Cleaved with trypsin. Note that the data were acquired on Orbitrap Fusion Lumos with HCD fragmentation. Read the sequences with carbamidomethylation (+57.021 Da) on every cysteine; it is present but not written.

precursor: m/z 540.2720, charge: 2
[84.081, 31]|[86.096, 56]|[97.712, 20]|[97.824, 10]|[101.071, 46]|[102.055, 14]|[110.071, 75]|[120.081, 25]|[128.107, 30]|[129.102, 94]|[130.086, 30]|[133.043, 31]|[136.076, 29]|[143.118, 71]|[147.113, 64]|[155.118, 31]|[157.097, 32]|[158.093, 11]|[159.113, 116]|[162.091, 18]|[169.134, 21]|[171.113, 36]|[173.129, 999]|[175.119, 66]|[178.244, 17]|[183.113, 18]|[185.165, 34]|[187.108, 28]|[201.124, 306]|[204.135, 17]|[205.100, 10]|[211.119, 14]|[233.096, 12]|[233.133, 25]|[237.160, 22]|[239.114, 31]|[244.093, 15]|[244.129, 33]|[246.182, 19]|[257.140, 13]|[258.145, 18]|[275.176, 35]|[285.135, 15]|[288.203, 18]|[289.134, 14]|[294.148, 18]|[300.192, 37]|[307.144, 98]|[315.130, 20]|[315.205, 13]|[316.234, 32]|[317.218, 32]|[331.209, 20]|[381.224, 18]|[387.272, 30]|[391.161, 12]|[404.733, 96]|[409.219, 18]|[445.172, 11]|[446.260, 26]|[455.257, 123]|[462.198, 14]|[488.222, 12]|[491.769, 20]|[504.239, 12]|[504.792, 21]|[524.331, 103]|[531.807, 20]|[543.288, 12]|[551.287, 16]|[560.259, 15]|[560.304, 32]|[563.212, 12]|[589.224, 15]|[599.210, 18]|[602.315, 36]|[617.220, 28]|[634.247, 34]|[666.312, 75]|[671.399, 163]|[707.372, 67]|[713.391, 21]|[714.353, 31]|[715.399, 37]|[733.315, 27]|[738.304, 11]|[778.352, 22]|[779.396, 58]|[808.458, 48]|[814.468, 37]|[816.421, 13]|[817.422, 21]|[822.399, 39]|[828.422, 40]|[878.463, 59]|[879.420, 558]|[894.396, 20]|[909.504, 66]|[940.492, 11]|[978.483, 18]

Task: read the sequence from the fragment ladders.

The neutral mass is 1078.529 Da for the 2+ precursor at m/z 540.2720.

y series, C-terminal end first, starting from the mass of water plus a proton (19.018):
y1 147.113: +128.095 = K
y2 246.182: +99.069 = V
y3 317.218: +71.036 = A
y4 446.260: +129.042 = E
y5 560.304: +114.044 = N
y6 707.372: +147.068 = F
y7 822.399: +115.027 = D
y8 879.420: +57.021 = G
y9 978.483: +99.063 = V
Going from the last y ion to the whole peptide (MH+): 101.05 = T

b ladder (N-terminus first), start = proton (1.007):
b2 201.124: +200.117 = a gap (could be L/I + S, or T + V, in either order)
b3 258.145: +57.021 = G

The matching peptide is TVGDFNEAVK; 1078.529 Da is its calculated mass.

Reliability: 0.99
Matched peaks: {"imm(K-NH3)": 84.08, "imm(E)": 102.06, "imm(F)": 120.08, "y1-H2O": 129.10, "y1-NH3": 130.09, "internal-AV-CO": 143.12, "y1": 147.11, "internal-VG": 157.10, "internal-AV": 171.11, "a2": 173.13, "b2-H2O": 183.11, "b2": 201.12, "internal-NE": 244.09, "y2": 246.18, "b3": 258.15, "y3-NH3": 300.19, "internal-NEA": 315.13, "y3": 317.22, "internal-FNE": 391.16, "y4": 446.26, "internal-FNEA": 462.20, "y5": 560.30, "y6": 707.37, "y7": 822.40, "y8": 879.42, "y9": 978.48}